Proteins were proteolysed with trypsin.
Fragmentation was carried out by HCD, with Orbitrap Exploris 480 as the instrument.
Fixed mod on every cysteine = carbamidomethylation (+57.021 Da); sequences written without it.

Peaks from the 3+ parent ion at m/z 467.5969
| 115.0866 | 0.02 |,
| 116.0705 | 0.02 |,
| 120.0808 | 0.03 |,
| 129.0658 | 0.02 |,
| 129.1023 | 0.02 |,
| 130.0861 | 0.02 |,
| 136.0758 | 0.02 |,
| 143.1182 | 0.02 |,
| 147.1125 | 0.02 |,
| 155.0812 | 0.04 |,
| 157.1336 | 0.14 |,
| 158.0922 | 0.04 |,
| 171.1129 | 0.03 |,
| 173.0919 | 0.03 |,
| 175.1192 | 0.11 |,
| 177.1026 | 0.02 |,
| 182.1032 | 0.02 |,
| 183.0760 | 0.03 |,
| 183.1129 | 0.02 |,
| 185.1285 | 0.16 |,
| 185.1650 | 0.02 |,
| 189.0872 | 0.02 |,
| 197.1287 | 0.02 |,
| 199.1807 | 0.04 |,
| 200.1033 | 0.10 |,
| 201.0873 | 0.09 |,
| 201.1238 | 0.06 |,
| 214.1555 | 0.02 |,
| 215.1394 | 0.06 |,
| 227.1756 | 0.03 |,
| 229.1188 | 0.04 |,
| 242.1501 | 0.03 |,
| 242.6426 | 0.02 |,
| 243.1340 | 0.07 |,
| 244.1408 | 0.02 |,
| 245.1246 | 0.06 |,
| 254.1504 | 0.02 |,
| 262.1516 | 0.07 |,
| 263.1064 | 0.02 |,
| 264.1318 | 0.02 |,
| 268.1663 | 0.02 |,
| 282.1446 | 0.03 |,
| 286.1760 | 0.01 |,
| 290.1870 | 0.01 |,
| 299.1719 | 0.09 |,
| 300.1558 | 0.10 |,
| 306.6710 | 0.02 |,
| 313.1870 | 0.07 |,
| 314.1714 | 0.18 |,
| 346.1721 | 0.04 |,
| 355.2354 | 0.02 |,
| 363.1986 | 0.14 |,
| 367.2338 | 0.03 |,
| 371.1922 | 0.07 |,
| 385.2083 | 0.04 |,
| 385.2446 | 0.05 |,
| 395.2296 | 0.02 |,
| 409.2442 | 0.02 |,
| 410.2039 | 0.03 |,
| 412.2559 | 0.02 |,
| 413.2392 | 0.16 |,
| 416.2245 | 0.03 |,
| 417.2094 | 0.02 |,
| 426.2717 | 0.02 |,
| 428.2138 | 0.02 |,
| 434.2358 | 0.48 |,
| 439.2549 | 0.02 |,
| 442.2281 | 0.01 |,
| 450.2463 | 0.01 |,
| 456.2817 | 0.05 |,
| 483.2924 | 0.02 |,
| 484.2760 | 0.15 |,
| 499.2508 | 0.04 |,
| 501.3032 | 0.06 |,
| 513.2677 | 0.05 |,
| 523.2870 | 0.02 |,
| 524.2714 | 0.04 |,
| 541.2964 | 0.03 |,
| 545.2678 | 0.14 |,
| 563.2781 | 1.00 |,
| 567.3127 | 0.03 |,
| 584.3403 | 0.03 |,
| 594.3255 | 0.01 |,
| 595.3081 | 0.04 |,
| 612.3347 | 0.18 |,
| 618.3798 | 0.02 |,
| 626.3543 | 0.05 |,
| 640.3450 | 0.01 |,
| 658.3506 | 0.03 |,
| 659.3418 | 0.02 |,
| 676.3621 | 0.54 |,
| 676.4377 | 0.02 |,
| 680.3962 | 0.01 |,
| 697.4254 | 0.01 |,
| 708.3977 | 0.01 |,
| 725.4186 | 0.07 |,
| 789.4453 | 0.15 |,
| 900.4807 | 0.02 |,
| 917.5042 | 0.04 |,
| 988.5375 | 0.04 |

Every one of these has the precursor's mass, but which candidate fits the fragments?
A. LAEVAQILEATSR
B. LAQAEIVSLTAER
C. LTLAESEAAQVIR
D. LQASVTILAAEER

A, peptide LAEVAQILEATSR. Match counts for b and y ions: 18 for A, 7 for B, 2 for C and 3 for D.

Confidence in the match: very strong
Peak identities: 563.2781: y5 | 676.3621: y6 | 434.2358: y4 | 612.3347: b6 | 314.1714: b3 | 185.1285: b2 | 413.2392: b4 | 484.2760: b5 | 789.4453: y7 | 545.2678: y5-H2O | 157.1336: a2 | 363.1986: y3 | 175.1192: y1 | 200.1033: int AQ | 300.1558: int AEV | 201.0873: int AE | 299.1719: int VAQ | 371.1922: int AEVA | 243.1340: int LE | 313.1870: int AQI | 725.4186: b7 | 262.1516: y2 | 201.1238: int EV-CO | 245.1246: y2-NH3 | 215.1394: int LE-CO | 385.2446: a4 | 456.2817: a5 | 988.5375: y9 | 346.1721: y3-NH3 | 158.0922: y1-NH3 | 917.5042: y8 | 229.1188: int EV | 595.3081: b6-NH3 | 155.0812: int AT-H2O | 199.1807: int IL-CO | 416.2245: y4-H2O | 282.1446: y5^2 | 173.0919: int AT | 183.0760: int AE-H2O | 658.3506: y6-H2O | 227.1756: int IL | 171.1129: int VA | 242.1501: int QI | 584.3403: a6 | 428.2138: int EVAQ | 395.2296: y7^2 | 417.2094: y4-NH3 | 659.3418: y6-NH3 | 214.1555: int QI-CO | 143.1182: int VA-CO | 900.4807: y8-NH3 | 426.2717: int AQIL | 355.2354: int QIL | 189.0872: int TS | 182.1032: y3^2 | 244.1408: y2-H2O | 412.2559: int VAQI | 450.2463: y8-H2O^2 | 594.3255: b6-H2O | 697.4254: a7 | 708.3977: b7-NH3 | 286.1760: a3